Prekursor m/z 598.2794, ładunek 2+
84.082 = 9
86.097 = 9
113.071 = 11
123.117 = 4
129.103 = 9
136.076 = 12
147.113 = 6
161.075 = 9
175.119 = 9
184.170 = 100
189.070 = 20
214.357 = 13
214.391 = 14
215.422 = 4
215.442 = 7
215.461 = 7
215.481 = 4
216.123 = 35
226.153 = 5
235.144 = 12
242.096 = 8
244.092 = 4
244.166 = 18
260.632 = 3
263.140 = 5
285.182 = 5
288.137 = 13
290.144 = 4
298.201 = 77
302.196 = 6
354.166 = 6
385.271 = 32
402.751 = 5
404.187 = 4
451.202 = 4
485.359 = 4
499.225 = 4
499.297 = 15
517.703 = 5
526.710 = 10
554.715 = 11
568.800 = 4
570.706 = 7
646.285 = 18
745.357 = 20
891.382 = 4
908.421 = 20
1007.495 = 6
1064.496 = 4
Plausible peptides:
1. GMVYVNQNRD [99%]
Modified residues: none | Theoretical neutral mass: 1194.5452 Da | Explained intensity: 22% | Protein: Exodeoxyribonuclease 1 (EXO1, P39875) | Protein positions: 609-618 | Observed mass: 1194.544 Da | Stretches of unproven order: G1-M2, N6-Q7, R9-D10
Fragment matches: 290.144 is y2, 404.187 is y3, 646.285 is y5, 745.357 is y6, 908.421 is y7, 1007.495 is y8, 189.070 is b2, 288.137 is b3, 451.202 is b4, 891.382 is y7-NH3, 161.075 is a2, 136.076 is Y immonium

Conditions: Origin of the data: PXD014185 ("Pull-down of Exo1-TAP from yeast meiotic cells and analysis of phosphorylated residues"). Source species: Saccharomyces cerevisiae. The sample: strain: VBD2070; material: meiotic cells; genotype: ndt80 deletion, Exo1-TAP, inducible CDC5; treatment: CDC5 induction; time: 8 h 15 min in meiosis (1 h 15 min after CDC5 induction); medium: sporulation medium; extract: Exo1-TAP pull-down, excised gel band. Protein digestion was performed with trypsin. Run on Q Exactive HF-X, fragmented with HCD.